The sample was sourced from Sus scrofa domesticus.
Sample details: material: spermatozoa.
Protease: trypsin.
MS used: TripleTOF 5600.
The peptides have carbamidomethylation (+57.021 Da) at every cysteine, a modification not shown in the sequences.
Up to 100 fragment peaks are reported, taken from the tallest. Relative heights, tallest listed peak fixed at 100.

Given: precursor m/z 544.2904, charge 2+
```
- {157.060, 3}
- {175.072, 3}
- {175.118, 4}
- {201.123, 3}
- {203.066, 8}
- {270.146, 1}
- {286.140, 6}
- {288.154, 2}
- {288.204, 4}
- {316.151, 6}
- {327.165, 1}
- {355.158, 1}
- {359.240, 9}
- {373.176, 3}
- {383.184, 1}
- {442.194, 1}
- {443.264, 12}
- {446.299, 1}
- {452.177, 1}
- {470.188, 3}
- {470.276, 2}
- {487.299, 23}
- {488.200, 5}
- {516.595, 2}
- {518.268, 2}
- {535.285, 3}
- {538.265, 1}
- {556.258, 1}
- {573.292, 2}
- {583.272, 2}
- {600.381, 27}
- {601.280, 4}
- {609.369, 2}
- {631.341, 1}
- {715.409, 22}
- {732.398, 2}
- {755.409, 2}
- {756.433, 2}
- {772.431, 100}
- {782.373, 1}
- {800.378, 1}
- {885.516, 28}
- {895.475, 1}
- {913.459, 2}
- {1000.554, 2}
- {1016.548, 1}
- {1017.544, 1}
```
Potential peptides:
- SDLGDIQAIR [0.99]
Molecular formula: C45H78N14O17
Calculated monoisotopic mass: 1086.5669 Da
Precursor mass error: -0.6 ppm
Bond coverage: 9 of 9
Order taken from the database: none
Fragment matches: 175.072 is a2, 175.118 is y1, 203.066 is b2, 286.140 is DLG internal, 288.154 is a3, 288.204 is y2, 316.151 is b3, 355.158 is b4-H2O, 359.240 is y3, 373.176 is b4, 443.264 is y8++, 470.188 is b5-H2O, 470.276 is y4-NH3, 487.299 is y4, 488.200 is b5, 535.285 is precursor-H2O++, 583.272 is b6-H2O, 600.381 is y5, 601.280 is b6, 715.409 is y6, 755.409 is y7-NH3, 772.431 is y7, 782.373 is b8-H2O, 800.378 is b8, 885.516 is y8, 913.459 is b9, 1000.554 is y9